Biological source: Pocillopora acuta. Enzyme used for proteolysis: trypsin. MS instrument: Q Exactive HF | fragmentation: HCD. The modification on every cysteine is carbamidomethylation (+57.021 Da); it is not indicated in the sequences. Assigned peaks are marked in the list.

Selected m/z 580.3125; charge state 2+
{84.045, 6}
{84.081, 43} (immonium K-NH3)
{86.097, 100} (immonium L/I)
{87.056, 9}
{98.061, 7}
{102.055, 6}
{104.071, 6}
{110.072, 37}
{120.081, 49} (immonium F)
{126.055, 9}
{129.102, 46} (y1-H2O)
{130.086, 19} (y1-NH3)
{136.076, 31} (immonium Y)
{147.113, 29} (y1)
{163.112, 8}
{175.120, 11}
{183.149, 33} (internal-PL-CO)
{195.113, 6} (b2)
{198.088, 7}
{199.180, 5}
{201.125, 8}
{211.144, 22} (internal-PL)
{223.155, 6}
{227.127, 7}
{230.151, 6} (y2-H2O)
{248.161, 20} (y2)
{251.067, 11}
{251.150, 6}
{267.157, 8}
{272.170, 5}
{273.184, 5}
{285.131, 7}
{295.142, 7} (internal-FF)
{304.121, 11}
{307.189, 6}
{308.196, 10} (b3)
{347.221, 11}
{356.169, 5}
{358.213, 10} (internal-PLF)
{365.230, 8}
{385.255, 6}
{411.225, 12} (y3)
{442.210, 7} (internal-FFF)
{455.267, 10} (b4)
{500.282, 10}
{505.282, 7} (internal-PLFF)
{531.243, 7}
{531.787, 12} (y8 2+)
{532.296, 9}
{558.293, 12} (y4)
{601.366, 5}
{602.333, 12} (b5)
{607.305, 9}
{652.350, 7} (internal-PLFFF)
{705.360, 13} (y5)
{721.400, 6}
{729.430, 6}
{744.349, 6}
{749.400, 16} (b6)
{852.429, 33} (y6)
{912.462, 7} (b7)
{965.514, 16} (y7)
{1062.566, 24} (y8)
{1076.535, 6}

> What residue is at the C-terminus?
Lysine (K).

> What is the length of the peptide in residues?
It has 9 residues.

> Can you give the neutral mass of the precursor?
1158.610 Da, the result of (m/z minus 1.00728) times 2.

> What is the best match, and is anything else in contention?
PPLFFFYTK [near certain, 99%]

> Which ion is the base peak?
m/z 86.097 = immonium L/I; the immonium ion of leucine or isoleucine.

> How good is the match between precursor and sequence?
The computed m/z is 580.3130; the error is therefore -0.8 ppm.

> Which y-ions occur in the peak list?
y1, y2, y3, y4, y5, y6, y7 and y8.